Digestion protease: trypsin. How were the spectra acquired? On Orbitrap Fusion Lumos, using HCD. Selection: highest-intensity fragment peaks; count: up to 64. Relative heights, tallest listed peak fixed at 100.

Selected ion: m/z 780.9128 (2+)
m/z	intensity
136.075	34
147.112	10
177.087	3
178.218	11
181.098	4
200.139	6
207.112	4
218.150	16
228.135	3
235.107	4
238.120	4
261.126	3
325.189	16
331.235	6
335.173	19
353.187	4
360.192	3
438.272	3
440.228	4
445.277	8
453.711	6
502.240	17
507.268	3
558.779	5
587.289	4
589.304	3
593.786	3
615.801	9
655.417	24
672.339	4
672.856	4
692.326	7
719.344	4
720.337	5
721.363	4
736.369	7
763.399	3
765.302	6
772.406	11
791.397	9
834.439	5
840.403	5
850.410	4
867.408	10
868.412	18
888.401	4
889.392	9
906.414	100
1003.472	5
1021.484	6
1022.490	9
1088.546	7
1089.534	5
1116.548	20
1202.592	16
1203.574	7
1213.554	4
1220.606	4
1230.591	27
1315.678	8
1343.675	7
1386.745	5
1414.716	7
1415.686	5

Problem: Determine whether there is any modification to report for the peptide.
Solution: No, there is none to report.

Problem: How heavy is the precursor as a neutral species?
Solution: That works out to 1559.811 Da: (m/z − 1.00728) × 2.

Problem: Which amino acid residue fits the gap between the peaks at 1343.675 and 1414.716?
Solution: The gap comes to 71.041. The residue that fits is alanine (A), residue mass 71.037.

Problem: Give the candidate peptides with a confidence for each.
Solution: RPGEFGFDPLNLAK, confident, 99%

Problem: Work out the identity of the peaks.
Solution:
147.112	y1
200.139	y2-H2O
218.150	y2
228.135	internal LN
325.189	internal PLN
331.235	y3
438.272	internal PLNL
440.228	b4
445.277	y4
453.711	b8²⁺
502.240	b9²⁺
558.779	b10²⁺
587.289	b5
615.801	b11²⁺
655.417	y6
672.339	b12²⁺
772.406	p-NH3²⁺
791.397	b7
888.401	b8-H2O
889.392	b8-NH3
906.414	b8
1003.472	b9
1116.548	b10
1202.592	a11
1213.554	b11-NH3
1230.591	b11
1315.678	a12
1343.675	b12
1414.716	b13